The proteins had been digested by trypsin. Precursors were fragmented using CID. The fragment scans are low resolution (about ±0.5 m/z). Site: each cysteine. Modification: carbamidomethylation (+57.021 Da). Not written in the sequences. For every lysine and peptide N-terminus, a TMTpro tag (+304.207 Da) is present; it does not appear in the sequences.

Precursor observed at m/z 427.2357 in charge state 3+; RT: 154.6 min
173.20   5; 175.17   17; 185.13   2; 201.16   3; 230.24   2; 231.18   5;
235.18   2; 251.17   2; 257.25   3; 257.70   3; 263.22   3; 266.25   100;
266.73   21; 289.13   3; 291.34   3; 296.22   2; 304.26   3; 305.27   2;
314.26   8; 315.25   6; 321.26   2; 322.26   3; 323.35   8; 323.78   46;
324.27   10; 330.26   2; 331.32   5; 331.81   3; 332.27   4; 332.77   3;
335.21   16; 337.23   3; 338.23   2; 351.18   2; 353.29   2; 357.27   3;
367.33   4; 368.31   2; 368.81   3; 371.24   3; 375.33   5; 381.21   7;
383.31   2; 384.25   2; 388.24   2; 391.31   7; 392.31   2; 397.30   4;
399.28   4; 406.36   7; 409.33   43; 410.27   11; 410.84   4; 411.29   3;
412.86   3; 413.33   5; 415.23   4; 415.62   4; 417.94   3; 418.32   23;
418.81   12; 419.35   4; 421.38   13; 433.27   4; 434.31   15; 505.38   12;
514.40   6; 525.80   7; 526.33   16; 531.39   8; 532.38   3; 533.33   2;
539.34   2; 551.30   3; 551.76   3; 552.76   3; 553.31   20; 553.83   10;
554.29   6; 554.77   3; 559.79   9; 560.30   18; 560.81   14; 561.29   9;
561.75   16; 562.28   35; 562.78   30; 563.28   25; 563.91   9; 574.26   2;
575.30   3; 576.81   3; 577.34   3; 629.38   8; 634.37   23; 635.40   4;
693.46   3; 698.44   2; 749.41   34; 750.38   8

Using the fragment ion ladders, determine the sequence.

The 3+ precursor ion, m/z 427.2357, has neutral mass 1278.685 Da.

y ladder, starting at 19.018 for water plus a proton, read from the C-terminus:
y1 175.17: +156.15 = R
y2 331.32: +156.15 = R
y4 531.39: +200.07 = tentatively A + E, or L/I + S, or T + V, order unknown
From the last y ion to the intact peptide (MH+): 748.30 = an open gap

Reading the b ions from the N-terminus, with a proton (1.007) as the start:
b1 434.31: +433.30 = E with the terminal +304.21
b2 505.38: +71.07 = A
b3 634.37: +128.99 = E
b4 749.41: +115.04 = D

The steps fix EAED<200.07>RR, where a mass stands for residues that they leave open.

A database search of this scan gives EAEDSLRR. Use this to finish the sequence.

SL accounts for the 200.07 gap (calc. 200.116).
Its calculated mass is 1278.685 Da, and the precursor gives 1278.685.

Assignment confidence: 99%
What each peak is:
175.17	y1
266.25	y4 2+
314.26	y2-NH3
323.78	y5 2+
331.32	y2
418.81	b5 2+
421.38	p-H2O 3+
434.31	b1
505.38	b2
531.39	y4
532.38	y4 M+1
553.31	b7 2+
629.38	y5-NH3
634.37	b3
635.40	b3 M+1
749.41	b4
750.38	b4 M+1